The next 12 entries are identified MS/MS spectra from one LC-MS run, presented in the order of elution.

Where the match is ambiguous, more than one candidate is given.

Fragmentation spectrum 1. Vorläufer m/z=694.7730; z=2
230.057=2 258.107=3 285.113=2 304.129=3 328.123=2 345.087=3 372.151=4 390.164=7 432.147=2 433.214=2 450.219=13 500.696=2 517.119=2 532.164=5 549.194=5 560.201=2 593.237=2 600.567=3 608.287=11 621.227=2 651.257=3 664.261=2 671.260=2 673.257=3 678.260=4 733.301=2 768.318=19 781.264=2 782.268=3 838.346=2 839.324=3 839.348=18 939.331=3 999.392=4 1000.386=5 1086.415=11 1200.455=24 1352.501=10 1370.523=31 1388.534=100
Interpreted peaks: 372.151 = b4-H2O+, 390.164 = b4+, 450.219 = y4+, 593.237 = a6+, 608.287 = y6+, 621.227 = b6+, 651.257 = y12++, 768.318 = y7+, 781.264 = b7+, 839.348 = y8+, 939.331 = b9+, 999.392 = y9+, 1086.415 = y10+, 1200.455 = y11+, 1388.534 = precursor+
Match: STNSC(cam)AC(cam)SASTDK (almost certain, 99%)
Precursor error: -2.1 ppm

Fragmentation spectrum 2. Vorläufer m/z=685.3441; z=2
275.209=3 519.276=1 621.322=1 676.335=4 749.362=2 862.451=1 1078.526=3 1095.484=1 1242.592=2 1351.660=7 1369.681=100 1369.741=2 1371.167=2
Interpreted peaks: 275.209 = y2+, 519.276 = y4+, 621.322 = b5+, 676.335 = precursor-H2O++, 749.362 = y6+, 862.451 = y7+, 1078.526 = y9+, 1095.484 = b9+, 1369.681 = precursor+
Match: KYSELTEEDKK (highly likely, 90%)
Precursor error: -2.6 ppm

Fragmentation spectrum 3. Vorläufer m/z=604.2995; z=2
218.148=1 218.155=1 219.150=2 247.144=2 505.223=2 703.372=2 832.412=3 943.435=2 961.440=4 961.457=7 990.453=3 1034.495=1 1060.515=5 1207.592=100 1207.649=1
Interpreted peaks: 218.148 = y2+, 219.150 = a2+, 247.144 = b2+, 505.223 = b4+, 703.372 = y6+, 832.412 = y7+, 943.435 = y8-H2O+, 961.457 = y8+, 990.453 = b8+, 1060.515 = y9+, 1207.592 = precursor+
Match: FVEEAREEAK (almost certain, 99%)
Precursor error: -3.0 ppm

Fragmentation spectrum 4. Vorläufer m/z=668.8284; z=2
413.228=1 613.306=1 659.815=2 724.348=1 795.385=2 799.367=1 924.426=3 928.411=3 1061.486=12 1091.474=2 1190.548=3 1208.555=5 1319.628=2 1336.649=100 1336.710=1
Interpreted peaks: 413.228 = b3+, 613.306 = b5+, 724.348 = y6+, 795.385 = y7+, 799.367 = b7+, 924.426 = y8+, 928.411 = b8+, 1061.486 = y9+, 1091.474 = b9+, 1190.548 = b10+, 1208.555 = y10+, 1336.649 = precursor+
Match: KFHEAGEEYVK (almost certain, 99%)
Precursor error: -2.7 ppm

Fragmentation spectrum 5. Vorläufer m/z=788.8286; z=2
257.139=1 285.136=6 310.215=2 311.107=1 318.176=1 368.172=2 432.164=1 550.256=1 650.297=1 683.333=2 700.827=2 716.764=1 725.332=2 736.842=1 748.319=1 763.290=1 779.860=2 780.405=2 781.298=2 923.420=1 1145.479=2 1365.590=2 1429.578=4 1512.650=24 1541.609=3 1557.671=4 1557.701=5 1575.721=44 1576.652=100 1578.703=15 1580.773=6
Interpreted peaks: 257.139 = a2+, 285.136 = b2+, 368.172 = b3-CH4SO+, 432.164 = b3+, 683.333 = y7+, 1145.479 = y10+, 1429.578 = y12+, 1576.652 = precursor+
Match: FHM(ox)WM(ox)EGTGSYAK (highly likely, 90%)
Precursor error: -3.8 ppm

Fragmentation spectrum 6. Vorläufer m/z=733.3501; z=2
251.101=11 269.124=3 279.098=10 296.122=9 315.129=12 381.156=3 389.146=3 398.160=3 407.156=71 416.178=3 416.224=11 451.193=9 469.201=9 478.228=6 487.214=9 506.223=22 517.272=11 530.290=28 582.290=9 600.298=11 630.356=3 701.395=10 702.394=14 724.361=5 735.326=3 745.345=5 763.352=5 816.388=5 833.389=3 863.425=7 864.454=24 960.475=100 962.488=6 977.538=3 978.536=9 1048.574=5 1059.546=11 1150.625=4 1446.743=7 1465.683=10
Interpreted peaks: 251.101 = a2+, 279.098 = b2+, 389.146 = b3-H2O+, 407.156 = b3+, 478.228 = a4+, 506.223 = b4+, 530.290 = y6+, 863.425 = y9+, 960.475 = y10+, 1059.546 = y11+
Match: DYQVPEGFPGATGK (highly likely, 90%)
Precursor error: -2.0 ppm
Probably mixed in: EGQTAIYALTGPSR, charge 2, m/z 732.38; its peaks: 315.129 = b3+, 416.178 = b4+, 416.224 = y4+, 487.214 = b5+, 517.272 = y5+, 600.298 = b6+, 630.356 = y6+, 701.395 = y7+, 864.454 = y8+, 977.538 = y9+, 1048.574 = y10+

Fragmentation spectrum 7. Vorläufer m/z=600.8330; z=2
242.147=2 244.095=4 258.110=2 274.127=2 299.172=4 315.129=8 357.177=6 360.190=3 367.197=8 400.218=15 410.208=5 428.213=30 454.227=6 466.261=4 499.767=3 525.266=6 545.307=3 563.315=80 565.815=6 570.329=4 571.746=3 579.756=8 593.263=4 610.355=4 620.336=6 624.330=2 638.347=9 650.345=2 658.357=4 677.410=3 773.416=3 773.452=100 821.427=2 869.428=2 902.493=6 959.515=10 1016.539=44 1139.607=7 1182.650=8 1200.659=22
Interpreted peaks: 242.147 = b3+, 299.172 = b4+, 357.177 = internal LGGE, 360.190 = internal PVY, 367.197 = y3+, 400.218 = a5+, 410.208 = b5-H2O+, 428.213 = b5+, 466.261 = y4+, 499.767 = y10-H2O++, 525.266 = b6+, 563.315 = y5+, 570.329 = internal PIPVY, 610.355 = a7+, 620.336 = b7-H2O+, 638.347 = b7+, 773.452 = y7+, 902.493 = y8+, 959.515 = y9+, 1016.539 = y10+, 1200.659 = precursor+
Match: ALGGEPIPVYGK (almost certain, 99%)
Precursor error: -3.0 ppm

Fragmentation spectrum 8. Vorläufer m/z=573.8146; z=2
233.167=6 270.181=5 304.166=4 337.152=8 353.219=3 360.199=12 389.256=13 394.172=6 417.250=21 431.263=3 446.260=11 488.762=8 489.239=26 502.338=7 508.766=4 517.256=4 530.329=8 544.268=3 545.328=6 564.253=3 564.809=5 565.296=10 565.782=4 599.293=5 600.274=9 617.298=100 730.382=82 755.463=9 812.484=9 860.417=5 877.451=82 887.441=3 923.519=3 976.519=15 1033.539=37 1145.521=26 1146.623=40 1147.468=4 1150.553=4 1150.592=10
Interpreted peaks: 270.181 = b3+, 304.166 = internal GVF, 360.199 = y3+, 389.256 = a4+, 417.250 = b4+, 488.762 = y8++, 489.239 = y4+, 502.338 = a5+, 530.329 = b5+, 564.809 = precursor-H2O++, 565.296 = precursor-NH3++, 599.293 = y5-H2O+, 600.274 = y5-NH3+, 617.298 = y5+, 730.382 = y6+, 860.417 = y7-NH3+, 877.451 = y7+, 976.519 = y8+, 1033.539 = y9+, 1146.623 = precursor+
Match: IGVFIQEANR (almost certain, 99%)
Precursor error: -4.1 ppm

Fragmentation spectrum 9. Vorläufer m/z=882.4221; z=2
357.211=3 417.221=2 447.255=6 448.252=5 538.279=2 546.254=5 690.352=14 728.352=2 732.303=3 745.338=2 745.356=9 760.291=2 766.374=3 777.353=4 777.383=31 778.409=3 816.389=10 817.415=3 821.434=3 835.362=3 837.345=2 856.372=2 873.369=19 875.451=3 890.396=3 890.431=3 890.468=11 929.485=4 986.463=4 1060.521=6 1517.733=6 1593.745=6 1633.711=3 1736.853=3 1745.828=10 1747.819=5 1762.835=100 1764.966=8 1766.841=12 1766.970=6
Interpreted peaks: 357.211 = b4+, 417.221 = y3+, 546.254 = y4+, 745.356 = y6+, 816.389 = y7+, 835.362 = b8+, 929.485 = y8+, 1060.521 = y9+
Match: TAIAMDTMIAQAEQNR (highly likely, 90%)
Precursor error: -2.6 ppm

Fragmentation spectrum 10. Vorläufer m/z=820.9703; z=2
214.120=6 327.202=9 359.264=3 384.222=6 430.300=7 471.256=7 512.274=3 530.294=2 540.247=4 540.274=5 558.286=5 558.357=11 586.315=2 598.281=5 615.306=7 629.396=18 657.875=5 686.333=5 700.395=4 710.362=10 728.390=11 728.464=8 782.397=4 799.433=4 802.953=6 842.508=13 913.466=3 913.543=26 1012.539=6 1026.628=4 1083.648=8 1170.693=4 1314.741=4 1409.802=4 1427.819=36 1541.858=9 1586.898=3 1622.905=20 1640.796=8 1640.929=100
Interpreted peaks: 214.120 = b2+, 327.202 = b3+, 359.264 = y3+, 384.222 = b4+, 430.300 = y4+, 471.256 = b5+, 530.294 = a6+, 540.274 = b6-H2O+, 558.286 = b6+, 558.357 = y6+, 598.281 = b7-NH3+, 615.306 = b7+, 629.396 = y7+, 657.875 = y15++, 700.395 = a8+, 728.390 = b8+, 728.464 = y8+, 782.397 = b9-NH3+, 799.433 = b9+, 842.508 = y9+, 913.466 = b10+, 913.543 = y10+, 1012.539 = b11+, 1026.628 = y11+, 1083.648 = y12+, 1170.693 = y13+, 1314.741 = y15+, 1409.802 = y16-H2O+, 1427.819 = y16+, 1541.858 = y17+, 1640.929 = precursor+
Match: VNIGSSGIANVAGAAVIK (almost certain, 99%)
Precursor error: +0.2 ppm

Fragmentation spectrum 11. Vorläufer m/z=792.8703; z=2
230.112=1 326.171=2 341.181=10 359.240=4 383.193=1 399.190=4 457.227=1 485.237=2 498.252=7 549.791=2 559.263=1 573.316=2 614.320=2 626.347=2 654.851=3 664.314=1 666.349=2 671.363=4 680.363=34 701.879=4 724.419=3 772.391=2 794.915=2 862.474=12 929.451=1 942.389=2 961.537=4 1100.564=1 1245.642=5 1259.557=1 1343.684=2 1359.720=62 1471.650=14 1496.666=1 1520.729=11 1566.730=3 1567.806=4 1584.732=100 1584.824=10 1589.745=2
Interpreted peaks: 326.171 = b3+, 383.193 = b4+, 772.391 = b7+, 942.389 = y8+, 1259.557 = y11+, 1471.650 = y13+, 1584.732 = precursor+
Match: LPDGLFEGEM(ox)TFGR (highly likely, 90%)
Precursor error: -1.9 ppm

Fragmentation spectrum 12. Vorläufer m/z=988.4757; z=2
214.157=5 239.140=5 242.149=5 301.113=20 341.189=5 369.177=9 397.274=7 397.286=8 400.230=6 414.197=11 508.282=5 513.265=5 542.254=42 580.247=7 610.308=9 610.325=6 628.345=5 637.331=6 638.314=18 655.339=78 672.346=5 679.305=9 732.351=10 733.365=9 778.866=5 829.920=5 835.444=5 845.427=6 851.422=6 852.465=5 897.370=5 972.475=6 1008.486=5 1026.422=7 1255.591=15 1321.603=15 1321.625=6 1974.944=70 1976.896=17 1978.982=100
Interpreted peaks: 301.113 = b3+, 414.197 = b4+, 542.254 = b5+, 580.247 = y5+, 637.331 = b6-H2O+, 638.314 = b6-NH3+, 655.339 = b6+, 679.305 = y6+, 897.370 = y8+, 1026.422 = y9+, 1321.603 = y12+
Match: NADIQLPVVEMSVDSAC(cam)K (highly likely, 90%)
Precursor error: -1.1 ppm

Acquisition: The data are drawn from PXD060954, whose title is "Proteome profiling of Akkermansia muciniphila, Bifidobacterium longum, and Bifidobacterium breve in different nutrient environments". Sample source (organism): Akkermansia muciniphila ATCC BAA-835. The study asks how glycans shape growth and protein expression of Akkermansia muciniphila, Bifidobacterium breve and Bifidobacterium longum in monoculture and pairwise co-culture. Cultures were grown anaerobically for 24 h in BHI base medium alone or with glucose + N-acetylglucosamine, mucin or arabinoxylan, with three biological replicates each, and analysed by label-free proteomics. Sample details: strain: ATCC BAA-835; treatment: monoculture; medium: BHI base medium; material: cell pellet; time: 24 h. The digestion used trypsin. Run on timsTOF Pro.